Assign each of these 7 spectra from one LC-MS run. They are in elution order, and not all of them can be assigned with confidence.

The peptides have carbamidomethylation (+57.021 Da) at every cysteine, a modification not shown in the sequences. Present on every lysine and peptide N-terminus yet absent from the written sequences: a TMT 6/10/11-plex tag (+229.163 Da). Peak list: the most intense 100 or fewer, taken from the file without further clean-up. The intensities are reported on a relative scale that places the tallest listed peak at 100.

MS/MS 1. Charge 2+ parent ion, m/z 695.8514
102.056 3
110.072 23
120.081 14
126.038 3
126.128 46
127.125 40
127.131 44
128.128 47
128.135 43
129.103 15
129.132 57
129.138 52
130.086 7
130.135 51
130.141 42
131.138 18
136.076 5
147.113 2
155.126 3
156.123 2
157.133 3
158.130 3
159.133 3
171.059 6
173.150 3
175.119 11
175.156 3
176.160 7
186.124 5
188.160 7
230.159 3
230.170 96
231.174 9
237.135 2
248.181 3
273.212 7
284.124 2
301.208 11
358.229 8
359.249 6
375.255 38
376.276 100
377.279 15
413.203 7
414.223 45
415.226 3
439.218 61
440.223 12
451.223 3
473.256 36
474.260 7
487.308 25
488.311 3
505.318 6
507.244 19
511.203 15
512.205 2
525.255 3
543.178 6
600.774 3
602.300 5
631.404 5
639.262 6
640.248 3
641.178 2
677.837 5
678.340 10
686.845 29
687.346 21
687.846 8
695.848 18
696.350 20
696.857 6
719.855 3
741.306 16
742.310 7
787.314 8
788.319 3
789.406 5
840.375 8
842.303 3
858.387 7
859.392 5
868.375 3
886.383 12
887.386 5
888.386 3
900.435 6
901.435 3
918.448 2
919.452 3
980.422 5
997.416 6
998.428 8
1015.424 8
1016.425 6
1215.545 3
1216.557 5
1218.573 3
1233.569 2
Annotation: nothing assigned
Ranked matches: not identified

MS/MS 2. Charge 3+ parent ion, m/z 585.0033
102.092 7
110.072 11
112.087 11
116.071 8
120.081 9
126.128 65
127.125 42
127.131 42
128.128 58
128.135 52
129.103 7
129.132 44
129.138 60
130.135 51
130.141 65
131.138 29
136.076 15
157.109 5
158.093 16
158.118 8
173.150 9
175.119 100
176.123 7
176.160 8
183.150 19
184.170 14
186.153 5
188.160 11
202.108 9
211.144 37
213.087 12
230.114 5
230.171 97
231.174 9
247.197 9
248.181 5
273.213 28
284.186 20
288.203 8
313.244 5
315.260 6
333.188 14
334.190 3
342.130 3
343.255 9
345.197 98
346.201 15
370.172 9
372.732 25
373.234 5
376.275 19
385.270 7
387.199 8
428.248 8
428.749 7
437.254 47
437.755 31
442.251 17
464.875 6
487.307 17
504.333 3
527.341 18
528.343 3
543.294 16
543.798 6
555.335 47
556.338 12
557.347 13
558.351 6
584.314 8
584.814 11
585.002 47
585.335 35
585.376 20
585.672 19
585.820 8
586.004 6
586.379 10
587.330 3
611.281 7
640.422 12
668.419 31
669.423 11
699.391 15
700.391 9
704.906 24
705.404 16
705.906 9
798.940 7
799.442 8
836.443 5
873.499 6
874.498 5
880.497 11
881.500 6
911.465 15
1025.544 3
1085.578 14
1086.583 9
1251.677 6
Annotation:
112.09 → R-NH3 immonium
120.08 → F immonium
126.13 → reporter
127.13 → reporter
127.13 → reporter
128.13 → reporter
128.14 → reporter
129.13 → reporter
129.14 → reporter
130.14 → reporter
130.14 → reporter
131.14 → reporter
136.08 → Y immonium
157.11 → y1-H2O+
158.09 → y1-NH3+
175.12 → y1+
176.12 → y1+ iso1
230.17 → cleaved tag
231.17 → cleaved tag iso1
288.20 → y2+
345.20 → b1+
346.20 → b1+ iso1
442.25 → b2+
527.34 → a3+
528.34 → a3+ iso1
543.29 → y7++
543.80 → y7++ iso1
555.34 → b3+
556.34 → b3+ iso1
585.00 → p+++
585.34 → p+++ iso1
585.67 → p+++ iso2
586.00 → p+++ iso3
640.42 → a4+
668.42 → b4+
669.42 → b4+ iso1
704.91 → y10++
705.40 → y10++ iso1
705.91 → y10++ iso2
1085.58 → y7+
1086.58 → y7+ iso1
Ranked matches:
* DPILW[+31.9898]RYFLLR (0.80)

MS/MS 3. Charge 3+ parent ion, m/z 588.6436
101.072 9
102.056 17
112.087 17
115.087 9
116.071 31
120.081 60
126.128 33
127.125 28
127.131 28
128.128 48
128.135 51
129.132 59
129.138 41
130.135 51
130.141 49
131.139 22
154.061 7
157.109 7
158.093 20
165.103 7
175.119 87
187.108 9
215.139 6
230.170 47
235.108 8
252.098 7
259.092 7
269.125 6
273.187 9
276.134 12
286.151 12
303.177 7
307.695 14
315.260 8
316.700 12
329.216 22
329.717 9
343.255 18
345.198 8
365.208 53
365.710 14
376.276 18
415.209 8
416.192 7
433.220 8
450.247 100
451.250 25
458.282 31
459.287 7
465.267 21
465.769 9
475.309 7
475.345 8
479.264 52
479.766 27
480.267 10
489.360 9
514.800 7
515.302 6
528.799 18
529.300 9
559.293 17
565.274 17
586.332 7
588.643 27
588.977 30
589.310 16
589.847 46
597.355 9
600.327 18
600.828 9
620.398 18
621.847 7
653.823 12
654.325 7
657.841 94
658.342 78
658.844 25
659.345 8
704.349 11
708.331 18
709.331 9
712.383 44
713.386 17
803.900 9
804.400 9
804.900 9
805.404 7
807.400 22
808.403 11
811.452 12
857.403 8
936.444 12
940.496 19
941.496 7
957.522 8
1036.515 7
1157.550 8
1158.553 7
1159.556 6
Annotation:
101.07 → Q immonium
102.06 → E immonium
112.09 → R-NH3 immonium
120.08 → F immonium
126.13 → reporter
127.13 → reporter
127.13 → reporter
128.13 → reporter
128.14 → reporter
129.13 → reporter
129.14 → reporter
130.14 → reporter
130.14 → reporter
131.14 → reporter
157.11 → y1-H2O+
158.09 → y1-NH3+
175.12 → y1+
230.17 → cleaved tag
259.09 → internal E[+14.0157]D
276.13 → internal FQ
286.15 → y2-NH3+
303.18 → y2+
307.70 → b3++
315.26 → a1+
343.26 → b1+
365.21 → b4++
365.71 → b4++ iso1
433.22 → y3-NH3+
450.25 → y3+
451.25 → y3+ iso1
458.28 → b2+
459.29 → b2+ iso1
479.26 → b6++
479.77 → b6++ iso1
480.27 → b6++ iso2
528.80 → b7++
529.30 → b7++ iso1
565.27 → y4+
588.64 → p+++
588.98 → p+++ iso1
589.31 → p+++ iso2
597.36 → b3-NH3+
600.33 → b8++
600.83 → b8++ iso1
653.82 → y10++
654.33 → y10++ iso1
657.84 → b9++
658.34 → b9++ iso1
658.84 → b9++ iso2
659.35 → b9++ iso3
708.33 → y5+
709.33 → y5+ iso1
712.38 → b4-NH3+
713.39 → b4-NH3+ iso1
807.40 → y6+
808.40 → y6+ iso1
811.45 → b5-NH3+
936.44 → y7+
940.50 → b6-NH3+
941.50 → b6-NH3+ iso1
957.52 → b6+
Ranked matches:
* LDRDVEVE[+14.0157]DFQR (0.90)
Modifications: methylation on E8
Elemental formula: C73[13C]4H123N20[15N]O26
Backbone bonds with an ion: 11 of 11

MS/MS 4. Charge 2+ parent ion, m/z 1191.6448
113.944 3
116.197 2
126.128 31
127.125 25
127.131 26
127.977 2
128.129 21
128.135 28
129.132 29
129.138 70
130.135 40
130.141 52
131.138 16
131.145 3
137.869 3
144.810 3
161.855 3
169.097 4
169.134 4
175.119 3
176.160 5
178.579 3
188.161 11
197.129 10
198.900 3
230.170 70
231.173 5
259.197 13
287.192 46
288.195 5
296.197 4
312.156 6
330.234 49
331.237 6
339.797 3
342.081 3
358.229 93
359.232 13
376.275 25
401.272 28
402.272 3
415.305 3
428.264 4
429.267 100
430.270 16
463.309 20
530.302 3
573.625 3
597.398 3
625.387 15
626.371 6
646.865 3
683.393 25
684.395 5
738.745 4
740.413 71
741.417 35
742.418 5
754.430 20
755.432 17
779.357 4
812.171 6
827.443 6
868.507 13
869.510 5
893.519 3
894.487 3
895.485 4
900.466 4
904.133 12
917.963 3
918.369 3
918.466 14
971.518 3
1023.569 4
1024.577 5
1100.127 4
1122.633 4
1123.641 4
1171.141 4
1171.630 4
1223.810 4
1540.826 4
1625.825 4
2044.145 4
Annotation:
126.13 → reporter
127.13 → reporter
127.13 → reporter
128.13 → reporter
128.14 → reporter
129.13 → reporter
129.14 → reporter
130.14 → reporter
130.14 → reporter
131.14 → reporter
131.15 → reporter
169.10 → internal AP
169.13 → internal PV-CO
197.13 → internal PV
230.17 → cleaved tag
231.17 → cleaved tag iso1
259.20 → a1+
287.19 → b1+
288.20 → b1+ iso1
296.20 → internal PVV
312.16 → internal PVD
330.23 → a2+
331.24 → a2+ iso1
358.23 → b2+
359.23 → b2+ iso1
376.28 → y1+
401.27 → a3+
402.27 → a3+ iso1
429.27 → b3+
430.27 → b3+ iso1
463.31 → y2+
625.39 → b5+
626.37 → y3+
683.39 → y4+
684.40 → y4+ iso1
740.41 → b6+
741.42 → b6+ iso1
742.42 → b6+ iso2
754.43 → y5+
755.43 → y5+ iso1
827.44 → b7+
1023.57 → b9+
1024.58 → b9+ iso1
1122.63 → b10+
1123.64 → b10+ iso1
Ranked matches:
* GAAPVDSPVVYADRAGYSK at M+1 (0.99)
Modifications: only the fixed ones
Elemental formula: C101[13C]8H171N25[15N]2O32
Backbone bonds with an ion: 13 of 18

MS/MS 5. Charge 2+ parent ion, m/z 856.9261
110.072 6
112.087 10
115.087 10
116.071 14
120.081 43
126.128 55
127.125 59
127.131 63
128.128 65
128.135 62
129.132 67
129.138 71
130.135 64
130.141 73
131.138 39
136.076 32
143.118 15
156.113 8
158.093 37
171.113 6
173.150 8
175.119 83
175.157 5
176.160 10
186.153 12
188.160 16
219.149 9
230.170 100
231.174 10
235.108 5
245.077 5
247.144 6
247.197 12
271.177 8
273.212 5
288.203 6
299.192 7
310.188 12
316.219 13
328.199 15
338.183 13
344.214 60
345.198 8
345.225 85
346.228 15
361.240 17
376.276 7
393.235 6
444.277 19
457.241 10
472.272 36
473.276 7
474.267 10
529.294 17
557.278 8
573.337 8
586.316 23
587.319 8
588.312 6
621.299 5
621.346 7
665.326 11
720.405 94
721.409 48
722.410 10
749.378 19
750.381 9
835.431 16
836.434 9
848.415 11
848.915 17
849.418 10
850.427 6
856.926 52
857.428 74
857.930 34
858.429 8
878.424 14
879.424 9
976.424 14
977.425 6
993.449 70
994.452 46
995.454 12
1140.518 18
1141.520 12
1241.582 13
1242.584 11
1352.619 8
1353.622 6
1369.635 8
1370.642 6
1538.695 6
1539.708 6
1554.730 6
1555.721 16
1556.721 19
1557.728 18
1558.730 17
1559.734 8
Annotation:
112.09 → R-NH3 immonium
120.08 → F immonium
126.13 → reporter
127.13 → reporter
127.13 → reporter
128.13 → reporter
128.14 → reporter
129.13 → reporter
129.14 → reporter
130.14 → reporter
130.14 → reporter
131.14 → reporter
136.08 → Y immonium
143.12 → internal GL-CO
158.09 → y1-NH3+
171.11 → internal GL
175.12 → y1+
219.15 → internal FV-CO
230.17 → cleaved tag
231.17 → cleaved tag iso1
245.08 → internal ED
247.14 → internal FV
271.18 → y2-NH3+
288.20 → y2+
328.20 → y3-NH3+
345.20 → b1+
345.23 → y3+
346.23 → y3+ iso1
457.24 → y4-NH3+
474.27 → y4+
573.34 → y5+
720.41 → y6+
721.41 → y6+ iso1
722.41 → y6+ iso2
835.43 → y7+
836.43 → y7+ iso1
848.42 → p-NH3++
848.92 → p-NH3++ iso1
849.42 → p-NH3++ iso2
856.93 → p++
857.43 → p++ iso1
857.93 → p++ iso2
858.43 → p++ iso3
993.45 → b7+
994.45 → b7+ iso1
995.45 → b7+ iso2
1140.52 → b8+
1141.52 → b8+ iso1
Ranked matches:
* DTGT[-18.0106]YEDFVEGLR (0.45)
* DT[-18.0106]GTYEDFVEGLR (0.45)
These differ only in where the modification sits.

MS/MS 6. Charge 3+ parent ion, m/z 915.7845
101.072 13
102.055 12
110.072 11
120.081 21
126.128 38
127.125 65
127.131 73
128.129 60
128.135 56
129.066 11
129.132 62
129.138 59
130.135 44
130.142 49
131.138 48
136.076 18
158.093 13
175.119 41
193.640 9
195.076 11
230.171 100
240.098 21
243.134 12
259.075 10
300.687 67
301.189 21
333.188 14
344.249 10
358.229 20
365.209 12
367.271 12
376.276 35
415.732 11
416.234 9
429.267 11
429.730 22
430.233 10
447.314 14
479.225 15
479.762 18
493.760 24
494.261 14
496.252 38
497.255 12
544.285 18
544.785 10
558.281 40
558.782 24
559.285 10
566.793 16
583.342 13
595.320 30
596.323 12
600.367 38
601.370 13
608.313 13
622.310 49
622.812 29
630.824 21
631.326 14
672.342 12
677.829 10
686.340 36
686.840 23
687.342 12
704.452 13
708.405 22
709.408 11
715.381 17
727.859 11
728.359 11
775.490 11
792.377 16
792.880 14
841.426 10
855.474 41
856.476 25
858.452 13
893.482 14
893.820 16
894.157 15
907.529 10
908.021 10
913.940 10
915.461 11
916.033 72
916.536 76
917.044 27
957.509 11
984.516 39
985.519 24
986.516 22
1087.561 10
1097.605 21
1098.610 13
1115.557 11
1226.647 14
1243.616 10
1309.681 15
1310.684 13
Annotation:
101.07 → Q immonium
102.06 → E immonium
120.08 → F immonium
126.13 → reporter
127.13 → reporter
127.13 → reporter
128.13 → reporter
128.14 → reporter
129.13 → reporter
129.14 → reporter
130.14 → reporter
130.14 → reporter
131.14 → reporter
136.08 → Y immonium
158.09 → y1-NH3+
175.12 → y1+
193.64 → b1++
230.17 → cleaved tag
243.13 → internal EL
300.69 → b3++
301.19 → b3++ iso1
333.19 → y3+
365.21 → b4++
429.73 → b5++
430.23 → b5++ iso1
479.23 → y4-NH3+
493.76 → b6++
494.26 → b6++ iso1
496.25 → y4+
497.26 → y4+ iso1
558.28 → b7++
558.78 → b7++ iso1
559.29 → b7++ iso2
583.34 → b3-NH3+
595.32 → y5+
596.32 → y5+ iso1
600.37 → b3+
601.37 → b3+ iso1
622.31 → b8++
622.81 → b8++ iso1
677.83 → b9-NH3++
686.34 → b9++
686.84 → b9++ iso1
687.34 → b9++ iso2
708.41 → y6+
709.41 → y6+ iso1
841.43 → b5-NH3+
855.47 → y7+
856.48 → y7+ iso1
858.45 → b5+
984.52 → y8+
985.52 → y8+ iso1
986.52 → y8+ iso2
1087.56 → a7+
1097.61 → y9+
1098.61 → y9+ iso1
1115.56 → b7+
1226.65 → y10+
1243.62 → b8+
1309.68 → y11-CH4SO+
1310.68 → y11-CH4SO+ iso1
Ranked matches:
* RVDEEQEQQM[+15.9949]ELEFLVYGTR at M+1 (0.99)
Modifications: oxidation on M10
Elemental formula: C115[13C]4H187N30[15N]O41S
Backbone bonds with an ion: 17 of 19

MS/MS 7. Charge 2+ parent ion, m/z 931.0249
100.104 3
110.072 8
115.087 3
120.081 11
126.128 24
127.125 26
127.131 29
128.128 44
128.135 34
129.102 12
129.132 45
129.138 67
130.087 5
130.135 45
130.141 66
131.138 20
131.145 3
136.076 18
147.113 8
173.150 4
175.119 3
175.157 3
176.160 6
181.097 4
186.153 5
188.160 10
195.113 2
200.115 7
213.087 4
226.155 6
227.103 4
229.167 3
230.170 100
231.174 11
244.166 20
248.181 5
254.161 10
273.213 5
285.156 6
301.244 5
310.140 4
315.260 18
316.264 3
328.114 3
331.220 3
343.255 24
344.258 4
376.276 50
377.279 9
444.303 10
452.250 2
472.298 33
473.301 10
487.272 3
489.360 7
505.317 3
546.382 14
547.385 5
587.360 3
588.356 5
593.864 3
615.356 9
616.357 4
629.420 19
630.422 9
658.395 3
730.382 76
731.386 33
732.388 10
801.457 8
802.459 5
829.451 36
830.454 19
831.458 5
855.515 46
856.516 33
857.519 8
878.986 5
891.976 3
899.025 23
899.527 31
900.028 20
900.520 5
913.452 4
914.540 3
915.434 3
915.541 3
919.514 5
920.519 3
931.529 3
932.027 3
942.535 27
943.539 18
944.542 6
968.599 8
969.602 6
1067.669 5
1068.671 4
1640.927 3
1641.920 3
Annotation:
126.13 → reporter
127.13 → reporter
127.13 → reporter
128.13 → reporter
128.14 → reporter
129.13 → reporter
129.14 → reporter
130.14 → reporter
130.14 → reporter
131.14 → reporter
131.15 → reporter
230.17 → cleaved tag
231.17 → cleaved tag iso1
315.26 → a1+
316.26 → a1+ iso1
343.26 → b1+
344.26 → b1+ iso1
376.28 → y1+
377.28 → y1+ iso1
444.30 → a2+
472.30 → b2+
473.30 → b2+ iso1
489.36 → y2+
546.38 → y3+
547.39 → y3+ iso1
587.36 → a3+
615.36 → b3+
616.36 → b3+ iso1
629.42 → y4-CH4SO+
630.42 → y4-CH4SO+ iso1
730.38 → b4+
731.39 → b4+ iso1
732.39 → b4+ iso2
801.46 → a5+
802.46 → a5+ iso1
829.45 → b5+
830.45 → b5+ iso1
831.46 → b5+ iso2
855.52 → y6-CH4SO+
856.52 → y6-CH4SO+ iso1
857.52 → y6-CH4SO+ iso2
899.03 → p-CH4SO++
899.53 → p-CH4SO++ iso1
900.03 → p-CH4SO++ iso2
914.54 → a6+
919.51 → y6+
920.52 → y6+ iso1
942.54 → b6+
943.54 → b6+ iso1
944.54 → b6+ iso2
968.60 → y7-CH4SO+
969.60 → y7-CH4SO+ iso1
1067.67 → y8-CH4SO+
1068.67 → y8-CH4SO+ iso1
Ranked matches:
* LEE[+14.0157]DVLPEM[+15.9949]GIK (0.90)
Modifications: methylation on E3 and oxidation on M9
Elemental formula: C77[13C]8H143N15[15N]2O26S
Backbone bonds with an ion: 9 of 11

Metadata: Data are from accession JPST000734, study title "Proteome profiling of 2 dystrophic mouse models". Taxonomy: Mus musculus. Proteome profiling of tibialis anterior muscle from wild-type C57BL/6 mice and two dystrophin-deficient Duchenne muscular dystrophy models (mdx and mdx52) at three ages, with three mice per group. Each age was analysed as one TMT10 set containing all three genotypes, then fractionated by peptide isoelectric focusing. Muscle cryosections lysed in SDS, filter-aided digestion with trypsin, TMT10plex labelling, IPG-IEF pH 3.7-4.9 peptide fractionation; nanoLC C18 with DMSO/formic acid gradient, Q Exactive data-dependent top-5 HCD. Sample conditions: strain: C57BL/6 background; material: tibialis anterior muscle; health: mixed: healthy and Duchenne muscular dystrophy models; multiplexed genotypes: wild type, mdx, mdx52 (3 mice each); fraction: IEF fraction 26. The digestion used trypsin. Fragmentation by HCD; spectra measured on Q Exactive.